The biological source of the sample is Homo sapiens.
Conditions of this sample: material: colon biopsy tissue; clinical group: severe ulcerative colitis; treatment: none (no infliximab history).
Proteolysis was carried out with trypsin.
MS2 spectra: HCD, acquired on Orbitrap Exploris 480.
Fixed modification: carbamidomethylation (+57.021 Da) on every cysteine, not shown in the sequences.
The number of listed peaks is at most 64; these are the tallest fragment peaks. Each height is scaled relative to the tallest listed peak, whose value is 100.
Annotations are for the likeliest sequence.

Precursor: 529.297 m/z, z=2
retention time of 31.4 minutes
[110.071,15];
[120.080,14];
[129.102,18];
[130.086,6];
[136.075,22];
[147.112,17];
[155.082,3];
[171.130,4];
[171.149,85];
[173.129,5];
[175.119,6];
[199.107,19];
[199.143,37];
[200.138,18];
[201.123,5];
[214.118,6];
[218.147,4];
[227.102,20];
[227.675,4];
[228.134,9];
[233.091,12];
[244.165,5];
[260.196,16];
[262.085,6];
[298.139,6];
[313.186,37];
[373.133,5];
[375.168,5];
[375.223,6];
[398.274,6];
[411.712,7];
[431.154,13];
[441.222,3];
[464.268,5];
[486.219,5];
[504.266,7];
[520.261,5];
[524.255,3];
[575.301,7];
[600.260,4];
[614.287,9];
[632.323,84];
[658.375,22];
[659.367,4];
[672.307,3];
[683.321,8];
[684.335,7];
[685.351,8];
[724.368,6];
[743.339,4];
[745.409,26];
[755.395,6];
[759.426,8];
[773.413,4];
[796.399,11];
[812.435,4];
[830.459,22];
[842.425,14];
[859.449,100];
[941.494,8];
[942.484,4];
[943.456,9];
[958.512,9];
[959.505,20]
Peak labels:
y1-H2O: 129.102
y1-NH3: 130.086
y1: 147.112
a2: 171.149
b2: 199.143
int. NI-CO: 200.138
int. VN: 214.118
int. NI: 228.134
y2: 260.196
b3: 313.186
int. GAED: 373.133
y3: 375.223
y4: 504.266
y5: 575.301
y6: 632.323
y7: 745.409
y8-NH3: 842.425
y8: 859.449
y9-NH3: 941.494
y9: 958.512
ID: VVNIGAEDLK
Conf.: 99%
Modified residues: none; Calculated monoisotopic mass: 1056.5815 Da; Explained intensity: 59%; Bond coverage: 9 of 9; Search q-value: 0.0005; Protein match: Plastin-2 (LCP1, P13796); Neutral mass: 1056.579 Da; Termini: one end was not made by the enzyme; Residues the ladder does not order: none